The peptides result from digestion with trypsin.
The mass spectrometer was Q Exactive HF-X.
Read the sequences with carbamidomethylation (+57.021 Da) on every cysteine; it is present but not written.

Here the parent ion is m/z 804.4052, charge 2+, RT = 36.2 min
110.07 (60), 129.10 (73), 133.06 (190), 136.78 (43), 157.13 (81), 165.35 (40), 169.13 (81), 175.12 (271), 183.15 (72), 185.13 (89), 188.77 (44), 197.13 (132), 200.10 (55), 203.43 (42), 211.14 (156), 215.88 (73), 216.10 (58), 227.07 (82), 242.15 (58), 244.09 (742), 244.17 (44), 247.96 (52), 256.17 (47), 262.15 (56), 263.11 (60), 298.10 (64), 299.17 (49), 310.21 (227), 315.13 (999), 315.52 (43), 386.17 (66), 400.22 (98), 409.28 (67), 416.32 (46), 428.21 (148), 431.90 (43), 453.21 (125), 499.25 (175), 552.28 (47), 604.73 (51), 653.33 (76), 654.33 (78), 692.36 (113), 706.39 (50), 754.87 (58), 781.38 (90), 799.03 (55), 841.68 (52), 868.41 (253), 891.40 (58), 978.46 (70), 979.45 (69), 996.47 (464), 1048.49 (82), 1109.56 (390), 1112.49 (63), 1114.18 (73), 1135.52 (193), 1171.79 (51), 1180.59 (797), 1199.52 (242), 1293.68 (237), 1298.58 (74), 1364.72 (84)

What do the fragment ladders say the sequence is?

Given a precursor m/z of 804.4052 and a charge of 2+, the neutral mass equals 1606.796 Da.

Stepping through the y ions from the C-terminus, beginning from water plus a proton (19.018):
y1 175.12: +156.10 = R
y3 453.21: +278.09 = a gap consistent with D + Y, or F + M, or M + M(+15.99)
y4 552.28: +99.07 = V
y5 653.33: +101.05 = T
y6 781.38: +128.05 = Q
y7 868.41: +87.03 = S
y8 996.47: +128.06 = Q
y9 1109.56: +113.09 = L/I
y10 1180.59: +71.03 = A
y11 1293.68: +113.09 = L/I
y12 1364.72: +71.04 = A
From the end of the y ladder to the whole peptide (MH+): 243.08 = a gap consistent with D + Q, or E + N, or G + W

b ladder (N-terminus first), start = proton (1.007):
b2 244.09: +243.08 = a gap consistent with D + Q, or E + N, or G + W
b3 315.13: +71.04 = A
b4 428.21: +113.08 = L/I
b5 499.25: +71.04 = A

Partial sequence: [243.08 Da]ALALQSQTV[278.09 Da]R. Read L as L or I.

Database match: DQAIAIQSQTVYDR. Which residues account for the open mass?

DQ accounts for the 243.08 gap (calc. 243.086).
YD accounts for the 278.09 gap (calc. 278.090).
Total: 1606.795 Da calculated, 1606.796 Da from the precursor.

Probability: 99%
Annotated peaks:
  315.13 b3
  1180.59 y10
  244.09 b2
  996.47 y8
  1109.56 y9
  175.12 y1
  868.41 y7
  1293.68 y11
  499.25 b5
  428.21 b4
  453.21 y3
  400.22 a4
  781.38 y6
  185.13 int. AI
  1364.72 y12
  227.07 b2-NH3
  157.13 int. AI-CO
  653.33 y5
  978.46 y8-H2O
  979.45 y8-NH3
  298.10 b3-NH3
  216.10 a2
  242.15 int. IQ
  200.10 int. QA
  552.28 y4
  256.17 int. AIA